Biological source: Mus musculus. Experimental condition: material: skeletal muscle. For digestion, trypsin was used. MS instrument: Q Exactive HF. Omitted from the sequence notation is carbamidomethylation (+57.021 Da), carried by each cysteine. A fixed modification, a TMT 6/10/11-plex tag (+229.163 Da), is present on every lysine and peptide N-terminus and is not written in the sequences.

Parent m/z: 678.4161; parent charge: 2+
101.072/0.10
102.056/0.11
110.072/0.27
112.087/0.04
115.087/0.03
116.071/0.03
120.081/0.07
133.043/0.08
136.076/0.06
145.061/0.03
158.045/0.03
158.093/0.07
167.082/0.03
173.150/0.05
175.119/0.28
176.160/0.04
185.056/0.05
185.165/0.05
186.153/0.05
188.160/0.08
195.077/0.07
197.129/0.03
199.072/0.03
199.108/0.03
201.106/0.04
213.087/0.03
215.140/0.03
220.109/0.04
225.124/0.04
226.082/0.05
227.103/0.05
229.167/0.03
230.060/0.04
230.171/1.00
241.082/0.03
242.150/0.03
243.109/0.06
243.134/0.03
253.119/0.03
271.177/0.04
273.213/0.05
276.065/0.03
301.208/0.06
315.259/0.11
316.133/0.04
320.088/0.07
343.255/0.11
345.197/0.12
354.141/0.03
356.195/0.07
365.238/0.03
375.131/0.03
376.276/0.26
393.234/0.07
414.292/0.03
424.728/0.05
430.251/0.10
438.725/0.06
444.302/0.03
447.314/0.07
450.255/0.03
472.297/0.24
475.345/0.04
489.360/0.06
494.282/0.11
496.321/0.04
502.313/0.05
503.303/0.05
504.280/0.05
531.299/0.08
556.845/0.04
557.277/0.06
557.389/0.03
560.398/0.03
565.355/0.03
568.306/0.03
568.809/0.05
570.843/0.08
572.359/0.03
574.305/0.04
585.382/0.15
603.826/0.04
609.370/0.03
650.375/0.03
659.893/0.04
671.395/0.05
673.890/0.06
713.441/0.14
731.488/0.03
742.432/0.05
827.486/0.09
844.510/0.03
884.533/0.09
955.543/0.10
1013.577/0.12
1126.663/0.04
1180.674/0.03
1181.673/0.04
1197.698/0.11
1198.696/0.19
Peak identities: y1 = 175.119, y7 = 884.533, y8 = 1013.577, b1 = 343.255, b2 = 472.297, b3 = 585.382, b4 = 713.441, b5 = 827.486, b6 = 955.543, y1-NH3 = 158.093, y2-NH3 = 271.177, a1 = 315.259, a2 = 444.302, a3 = 557.389, internal IQN = 356.195, imm Q = 101.072, imm E = 102.056, imm R-NH3 = 112.087, tag ion = 230.171
Sequences that fit:
- IEIQNQLLR	99%
Mods: only the fixed ones | Molecular formula: C57[13C]4H107N16[15N]O17 | Calculated monoisotopic mass: 1354.8135 Da | Error: +3.0 ppm | Explained intensity: 40% | Backbone bonds with an ion: 7 of 8 | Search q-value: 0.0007 | Protein match: Dysferlin (Dysf, Q9ESD7) | Organism: Mus musculus | Residues whose order the peaks leave open: none